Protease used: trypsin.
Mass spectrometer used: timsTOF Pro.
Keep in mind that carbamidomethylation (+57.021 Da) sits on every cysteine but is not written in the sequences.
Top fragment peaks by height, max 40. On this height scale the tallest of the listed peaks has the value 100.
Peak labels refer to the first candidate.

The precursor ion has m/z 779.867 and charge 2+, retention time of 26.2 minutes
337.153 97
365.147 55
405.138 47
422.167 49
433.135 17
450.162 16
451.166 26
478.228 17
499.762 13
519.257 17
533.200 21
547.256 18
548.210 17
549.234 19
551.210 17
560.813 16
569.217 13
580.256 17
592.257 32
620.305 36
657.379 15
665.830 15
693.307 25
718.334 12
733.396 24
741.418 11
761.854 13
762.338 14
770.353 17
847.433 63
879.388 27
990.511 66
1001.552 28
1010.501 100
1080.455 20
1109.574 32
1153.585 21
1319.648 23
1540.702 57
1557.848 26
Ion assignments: 519.257 is y4, 620.305 is y5 +T, 733.396 is y6 +I, 847.433 is y7 +N, 1010.501 is y8 +Y, 1109.574 is y9 +V, 450.162 is b4, 549.234 is b5 +V, 433.135 is b4-NH3, 1080.455 is b10-NH3, 422.167 is a4
Peptide call: DNGYVYNITGWEK (prob. 99%)
Explained intensity: 34%; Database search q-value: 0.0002; Protein's organism: Plasmodium berghei; Precursor neutral mass: 1557.719 Da; Residues whose order the peaks leave open: D1-Y4, G10-K13